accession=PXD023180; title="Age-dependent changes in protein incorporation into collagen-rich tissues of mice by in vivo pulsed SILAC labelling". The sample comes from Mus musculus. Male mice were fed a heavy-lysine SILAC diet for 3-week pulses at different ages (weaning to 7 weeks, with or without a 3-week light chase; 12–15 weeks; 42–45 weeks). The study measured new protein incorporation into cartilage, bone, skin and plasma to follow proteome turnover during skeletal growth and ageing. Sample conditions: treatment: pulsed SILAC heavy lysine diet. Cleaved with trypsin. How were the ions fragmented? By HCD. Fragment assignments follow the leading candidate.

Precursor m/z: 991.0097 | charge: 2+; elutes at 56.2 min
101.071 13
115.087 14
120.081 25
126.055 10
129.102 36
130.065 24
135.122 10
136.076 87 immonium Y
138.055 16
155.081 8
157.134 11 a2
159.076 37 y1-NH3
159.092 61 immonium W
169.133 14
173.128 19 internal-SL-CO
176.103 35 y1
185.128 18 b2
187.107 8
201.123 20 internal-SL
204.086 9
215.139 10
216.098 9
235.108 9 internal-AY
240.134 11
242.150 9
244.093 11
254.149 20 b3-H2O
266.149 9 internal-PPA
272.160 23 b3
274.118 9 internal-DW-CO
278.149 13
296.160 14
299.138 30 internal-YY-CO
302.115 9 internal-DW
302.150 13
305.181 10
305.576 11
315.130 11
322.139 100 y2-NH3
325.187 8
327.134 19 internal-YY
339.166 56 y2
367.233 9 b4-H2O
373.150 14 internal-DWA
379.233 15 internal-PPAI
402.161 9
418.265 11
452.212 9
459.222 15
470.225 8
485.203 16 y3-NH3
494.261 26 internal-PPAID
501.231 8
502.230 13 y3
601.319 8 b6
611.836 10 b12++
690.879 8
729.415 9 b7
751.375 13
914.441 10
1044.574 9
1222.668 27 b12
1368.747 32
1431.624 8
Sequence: LASLSEKPPAIDWAYYR[Deamidated] (highly likely)
Mods: citrullination on R17; Formula: C93H137N21O27; Calculated monoisotopic mass: 1979.9993 Da; Precursor error: +2.8 ppm; Intensity explained: 61%; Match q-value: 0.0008; Organism: Mus musculus; Observed mass: 1980.005 Da